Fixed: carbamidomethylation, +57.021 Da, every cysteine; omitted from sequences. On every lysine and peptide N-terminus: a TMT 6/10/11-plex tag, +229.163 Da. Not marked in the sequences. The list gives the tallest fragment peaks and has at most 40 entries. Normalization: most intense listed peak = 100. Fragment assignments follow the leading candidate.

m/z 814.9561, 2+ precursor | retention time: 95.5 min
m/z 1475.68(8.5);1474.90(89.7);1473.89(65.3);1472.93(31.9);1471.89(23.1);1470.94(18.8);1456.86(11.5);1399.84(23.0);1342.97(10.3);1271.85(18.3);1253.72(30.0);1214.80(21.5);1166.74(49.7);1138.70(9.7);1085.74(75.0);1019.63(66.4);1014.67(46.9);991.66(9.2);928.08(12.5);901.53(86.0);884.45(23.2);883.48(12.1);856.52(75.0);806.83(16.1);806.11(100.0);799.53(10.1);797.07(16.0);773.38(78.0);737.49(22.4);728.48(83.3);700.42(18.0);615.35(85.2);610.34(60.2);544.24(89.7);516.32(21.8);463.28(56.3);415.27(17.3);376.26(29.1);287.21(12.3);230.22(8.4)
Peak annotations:
287.21	b1
376.26	y1
415.27	b2
463.28	y2
516.32	a3
544.24	b3
610.34	y3
615.35	b4
700.42	a5
728.48	b5
773.38	y4
806.11	precursor-H2O 2+
806.83	precursor-NH3 2+
856.52	b6
883.48	y5-H2O
884.45	y5-NH3
901.53	y5
991.66	a7
1014.67	y6
1019.63	b7
1085.74	y7
1138.70	a8
1166.74	b8
1214.80	y8
1253.72	b9
1342.97	y9
Top hit: GQEAIQYFSK, 0.99
Mods: only the fixed ones
Elemental formula: C69[13C]8H119N15[15N]2O21
Bonds covered: 9 of 9
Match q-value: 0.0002
Protein: Tetratricopeptide TPR1 (PAPYR_3077, A0ABQ8UQU7)
Protein's organism: Paratrimastix pyriformis
Neutral mass: 1627.898 Da
Order not fixed by the main ion series: none

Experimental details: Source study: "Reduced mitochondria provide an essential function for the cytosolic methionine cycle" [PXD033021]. Origin (species): Paratrimastix pyriformis. Sample details: material: cells; tmt channels: differential centrifugation subcellular fractions (LOPIT). Cleavage enzyme: trypsin. Run on Orbitrap Fusion, fragmented with CID. The fragment scans are low resolution (about ±0.5 m/z).